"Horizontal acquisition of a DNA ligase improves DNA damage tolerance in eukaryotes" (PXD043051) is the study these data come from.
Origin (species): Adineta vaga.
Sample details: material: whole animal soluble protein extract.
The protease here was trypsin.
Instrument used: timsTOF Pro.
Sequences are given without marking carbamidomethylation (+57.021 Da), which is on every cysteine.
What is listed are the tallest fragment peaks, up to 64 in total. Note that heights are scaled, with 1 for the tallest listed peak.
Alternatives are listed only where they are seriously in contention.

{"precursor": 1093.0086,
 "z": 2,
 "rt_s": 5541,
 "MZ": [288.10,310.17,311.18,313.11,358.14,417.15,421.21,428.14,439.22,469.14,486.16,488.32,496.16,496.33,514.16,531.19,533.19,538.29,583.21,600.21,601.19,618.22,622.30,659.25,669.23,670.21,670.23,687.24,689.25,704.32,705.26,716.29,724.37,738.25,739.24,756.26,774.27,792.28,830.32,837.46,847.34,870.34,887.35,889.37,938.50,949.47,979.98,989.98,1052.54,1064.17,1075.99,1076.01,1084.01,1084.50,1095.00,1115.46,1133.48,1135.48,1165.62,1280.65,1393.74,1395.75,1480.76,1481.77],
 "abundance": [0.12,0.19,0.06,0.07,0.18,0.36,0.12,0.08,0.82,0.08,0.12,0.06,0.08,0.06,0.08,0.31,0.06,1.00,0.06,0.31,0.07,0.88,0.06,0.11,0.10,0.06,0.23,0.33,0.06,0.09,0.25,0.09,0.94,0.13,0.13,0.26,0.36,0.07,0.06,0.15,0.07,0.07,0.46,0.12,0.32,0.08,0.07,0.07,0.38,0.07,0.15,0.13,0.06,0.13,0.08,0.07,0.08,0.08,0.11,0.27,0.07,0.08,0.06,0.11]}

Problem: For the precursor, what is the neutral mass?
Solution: First m/z − 1.00728, then × 2: 2184.003 Da.

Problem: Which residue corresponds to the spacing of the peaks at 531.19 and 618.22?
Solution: A gap of 87.03 fits serine (S), residue mass 87.03.

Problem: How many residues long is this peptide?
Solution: 18 residues in total.

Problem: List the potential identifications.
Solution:
1. (+42.01)-MNENSSSIDLNTLWVEYK, 99%

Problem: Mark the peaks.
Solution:
b2 288.10
y2 310.17
int. NEN 358.14
b3 417.15
y3-H2O 421.21
y3 439.22
b4-NH3 514.16
b4 531.19
y4 538.29
b5-H2O 600.21
b5-NH3 601.19
b5 618.22
b6-H2O 687.24
b6 705.26
y5 724.37
b7-H2O 774.27
b7 792.28
y6 837.46
b8-H2O 887.35
y7 938.50
y16²⁺ 949.47
y8 1052.54
p-H2O²⁺ 1084.01
p-NH3²⁺ 1084.50
b10-H2O 1115.46
b10 1133.48
y9 1165.62
y10 1280.65
y11 1393.74
y12 1480.76
y12 13C 1481.77

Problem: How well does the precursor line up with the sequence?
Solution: Expected m/z 1093.0095; deviation -0.8 ppm.

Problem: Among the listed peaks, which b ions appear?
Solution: b2, b3, b4, b5, b6, b7 and b10.

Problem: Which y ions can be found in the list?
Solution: y2, y3, y4, y5, y6, y7, y8, y9, y10, y11, y12 and y16.